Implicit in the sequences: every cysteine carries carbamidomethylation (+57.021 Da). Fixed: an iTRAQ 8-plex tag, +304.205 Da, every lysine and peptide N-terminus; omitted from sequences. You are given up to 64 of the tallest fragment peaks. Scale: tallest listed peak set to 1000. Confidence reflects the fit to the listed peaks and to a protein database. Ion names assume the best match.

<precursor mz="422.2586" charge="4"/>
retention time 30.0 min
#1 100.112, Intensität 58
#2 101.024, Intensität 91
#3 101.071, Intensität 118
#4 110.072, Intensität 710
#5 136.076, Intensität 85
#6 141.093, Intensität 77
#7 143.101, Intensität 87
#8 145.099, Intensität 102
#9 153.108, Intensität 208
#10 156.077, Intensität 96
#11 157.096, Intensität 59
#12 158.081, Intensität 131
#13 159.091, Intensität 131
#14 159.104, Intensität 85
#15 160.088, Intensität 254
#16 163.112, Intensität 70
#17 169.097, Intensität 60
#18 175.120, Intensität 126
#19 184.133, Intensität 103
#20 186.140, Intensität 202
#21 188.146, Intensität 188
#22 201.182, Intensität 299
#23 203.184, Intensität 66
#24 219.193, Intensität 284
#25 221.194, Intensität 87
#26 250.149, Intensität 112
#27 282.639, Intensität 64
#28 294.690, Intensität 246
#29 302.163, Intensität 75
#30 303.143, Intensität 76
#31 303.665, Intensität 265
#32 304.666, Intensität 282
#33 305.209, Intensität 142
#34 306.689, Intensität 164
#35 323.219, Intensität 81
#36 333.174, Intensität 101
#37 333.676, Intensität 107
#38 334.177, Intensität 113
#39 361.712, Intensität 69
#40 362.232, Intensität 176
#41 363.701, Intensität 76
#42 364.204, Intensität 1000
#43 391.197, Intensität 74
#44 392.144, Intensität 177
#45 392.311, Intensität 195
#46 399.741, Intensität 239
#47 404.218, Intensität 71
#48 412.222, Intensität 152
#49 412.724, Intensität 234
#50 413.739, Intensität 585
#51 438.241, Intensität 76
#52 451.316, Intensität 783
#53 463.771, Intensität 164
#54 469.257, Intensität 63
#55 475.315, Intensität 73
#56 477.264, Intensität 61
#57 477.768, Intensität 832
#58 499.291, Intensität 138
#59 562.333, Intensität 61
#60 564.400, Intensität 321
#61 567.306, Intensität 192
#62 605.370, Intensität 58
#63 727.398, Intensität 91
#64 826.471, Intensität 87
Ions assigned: imm. Q at 101.071, imm. H at 110.072, int. PA at 169.097, b2^2+ at 250.149, tag ion at 305.209, b3^2+ at 306.689, b1 at 362.232, b4^2+ at 364.204, b5^2+ at 413.739, y1 at 451.316, b6-NH3^2+ at 469.257, b6^2+ at 477.768, b2 at 499.291, y2 at 564.400, b4 at 727.398, b5 at 826.471
Possible peptides:
1) GHLDVQPALK (prob. 99%)
PTMs: only the fixed ones; Calculated mass: 1685.0086 Da; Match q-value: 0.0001; Termini: one end was not made by the enzyme

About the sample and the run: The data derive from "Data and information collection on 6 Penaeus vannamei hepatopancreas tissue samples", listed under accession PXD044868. This sample is of Penaeus vannamei origin. Conditions of this sample: material: hepatopancreas; treatment: white spot syndrome virus infection; time: 12 h post infection. The proteins underwent trypsin digestion. What were the spectra measured on? Q Exactive HF.